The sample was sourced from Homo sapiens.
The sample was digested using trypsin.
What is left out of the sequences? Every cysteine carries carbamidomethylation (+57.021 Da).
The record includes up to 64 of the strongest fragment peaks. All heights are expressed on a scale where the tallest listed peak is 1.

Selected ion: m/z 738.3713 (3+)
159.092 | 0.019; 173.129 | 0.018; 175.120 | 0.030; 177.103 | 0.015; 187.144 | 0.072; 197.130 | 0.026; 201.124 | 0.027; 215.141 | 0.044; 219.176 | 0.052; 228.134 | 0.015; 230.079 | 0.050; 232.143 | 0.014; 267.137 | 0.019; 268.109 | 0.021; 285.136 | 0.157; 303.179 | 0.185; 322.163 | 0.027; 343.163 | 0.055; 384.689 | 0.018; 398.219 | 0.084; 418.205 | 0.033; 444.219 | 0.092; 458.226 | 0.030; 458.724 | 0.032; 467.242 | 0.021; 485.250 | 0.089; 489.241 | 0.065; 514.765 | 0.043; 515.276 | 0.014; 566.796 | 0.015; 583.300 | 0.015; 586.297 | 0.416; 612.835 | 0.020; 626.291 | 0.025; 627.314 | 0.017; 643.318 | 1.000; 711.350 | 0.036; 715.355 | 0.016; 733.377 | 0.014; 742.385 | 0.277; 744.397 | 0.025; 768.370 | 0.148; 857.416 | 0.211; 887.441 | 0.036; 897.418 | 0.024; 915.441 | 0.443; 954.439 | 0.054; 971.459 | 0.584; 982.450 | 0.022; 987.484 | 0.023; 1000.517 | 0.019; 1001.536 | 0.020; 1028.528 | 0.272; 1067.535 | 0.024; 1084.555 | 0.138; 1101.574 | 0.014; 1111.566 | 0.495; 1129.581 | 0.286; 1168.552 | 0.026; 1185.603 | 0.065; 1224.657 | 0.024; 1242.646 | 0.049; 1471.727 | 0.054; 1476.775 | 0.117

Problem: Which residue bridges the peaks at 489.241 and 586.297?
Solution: The interval measures 97.056 and matches proline (P), residue mass 97.053.

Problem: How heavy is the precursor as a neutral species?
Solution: 2212.092 Da, calculated as (m/z − 1.00728) × 3.

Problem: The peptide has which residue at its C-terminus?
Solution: That is arginine (R).

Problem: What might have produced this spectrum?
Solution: FHISPEGFLTINDVGPADAGR, probability 99%

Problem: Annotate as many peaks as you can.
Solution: internal-IS-CO at 173.129; y1 at 175.120; internal-LT-CO at 187.144; internal-LT-H2O at 197.130; internal-IS at 201.124; internal-LT at 215.141; internal-IN at 228.134; internal-ND at 230.079; y2 at 232.143; b2 at 285.136; y3 at 303.179; y7^2 at 322.163; internal-IND at 343.163; b7^2 at 384.689; b3 at 398.219; y4 at 418.205; b8^2 at 458.226; b8^2 M+1 at 458.724; b4-H2O at 467.242; b4 at 485.250; y5 at 489.241; b9^2 at 514.765; y6 at 586.297; y7-NH3 at 626.291; y7 at 643.318; b6 at 711.350; y8 at 742.385; b7 at 768.370; y9 at 857.416; a8 at 887.441; b8 at 915.441; y10-NH3 at 954.439; y10 at 971.459; b9 at 1028.528; a10 at 1101.574; b10-H2O at 1111.566; b10 at 1129.581; b11-H2O at 1224.657; b11 at 1242.646; b13 at 1471.727

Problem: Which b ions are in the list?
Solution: b2, b3, b4, b6, b7, b8, b9, b10, b11 and b13.